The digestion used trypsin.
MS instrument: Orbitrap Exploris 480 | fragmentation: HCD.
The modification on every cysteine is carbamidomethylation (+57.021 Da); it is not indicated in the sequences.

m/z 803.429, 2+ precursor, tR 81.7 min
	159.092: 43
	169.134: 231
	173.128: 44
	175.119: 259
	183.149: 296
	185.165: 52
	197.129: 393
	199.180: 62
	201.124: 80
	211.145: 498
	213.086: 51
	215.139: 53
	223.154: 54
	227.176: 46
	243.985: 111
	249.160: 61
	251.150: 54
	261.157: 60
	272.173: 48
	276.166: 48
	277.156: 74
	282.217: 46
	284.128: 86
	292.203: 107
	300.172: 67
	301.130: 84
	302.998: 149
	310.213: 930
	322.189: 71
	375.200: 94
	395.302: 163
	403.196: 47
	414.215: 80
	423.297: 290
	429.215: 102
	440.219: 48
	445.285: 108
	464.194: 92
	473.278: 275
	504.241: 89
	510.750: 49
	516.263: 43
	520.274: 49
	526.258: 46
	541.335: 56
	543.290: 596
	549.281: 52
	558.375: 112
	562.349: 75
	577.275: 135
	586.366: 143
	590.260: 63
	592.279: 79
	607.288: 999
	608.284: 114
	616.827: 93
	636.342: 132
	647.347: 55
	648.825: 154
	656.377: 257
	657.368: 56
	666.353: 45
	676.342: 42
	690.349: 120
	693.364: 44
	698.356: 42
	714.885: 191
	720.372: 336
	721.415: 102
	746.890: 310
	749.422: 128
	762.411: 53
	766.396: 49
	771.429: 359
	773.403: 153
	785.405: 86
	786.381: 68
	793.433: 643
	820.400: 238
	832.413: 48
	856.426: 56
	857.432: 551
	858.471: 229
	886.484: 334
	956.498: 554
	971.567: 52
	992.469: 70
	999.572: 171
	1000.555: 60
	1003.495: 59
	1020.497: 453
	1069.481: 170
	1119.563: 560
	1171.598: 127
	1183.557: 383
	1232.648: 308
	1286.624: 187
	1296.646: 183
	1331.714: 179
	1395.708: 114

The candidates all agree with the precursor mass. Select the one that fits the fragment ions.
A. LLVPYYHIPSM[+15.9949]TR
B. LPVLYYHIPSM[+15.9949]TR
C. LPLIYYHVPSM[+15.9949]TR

Candidate B. b and y ion matches: 18 for A, 22 for B and 8 for C.

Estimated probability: 0.99
Peak annotations:
| m/z | ion |
|---|---|
| 607.288 | y5 |
| 310.213 | b3 |
| 793.433 | y7-CH4SO |
| 543.290 | y5-CH4SO |
| 1119.563 | y9-CH4SO |
| 956.498 | y8-CH4SO |
| 857.432 | y7 |
| 211.145 | b2 |
| 1020.497 | y8 |
| 197.129 | internal PV |
| 1183.557 | y9 |
| 771.429 | prec-CH4SO++ |
| 720.372 | y6 |
| 886.484 | b7 |
| 746.890 | y12++ |
| 1232.648 | y10-CH4SO |
| 183.149 | a2 |
| 423.297 | b4 |
| 473.278 | internal PVLY |
| 175.119 | y1 |
| 656.377 | y6-CH4SO |
| 169.134 | internal PV-CO |
| 714.885 | y12-CH4SO++ |
| 1296.646 | y10 |
| 1331.714 | y11-CH4SO |
| 999.572 | b8 |
| 395.302 | a4 |
| 648.825 | y10++ |
| 773.403 | internal PVLYYH |
| 586.366 | b5 |
| 577.275 | internal LYYH |
| 636.342 | internal PVLYY |
| 749.422 | b6 |
| 1395.708 | y11 |
| 292.203 | b3-H2O |
| 429.215 | y7++ |
| 616.827 | y10-CH4SO++ |
| 464.194 | internal YYH |
| 301.130 | internal YH |
| 414.215 | internal YHI |
| 592.279 | y9++ |
| 277.156 | internal LY |
| 590.260 | y5-NH3 |
| 249.160 | internal LY-CO |
| 223.154 | internal HI-CO |
| 251.150 | internal HI |
| 971.567 | a8 |
| 510.750 | y8++ |
| 276.166 | y2 |
| 440.219 | internal LYY |
| 282.217 | a3 |
| 698.356 | y11++ |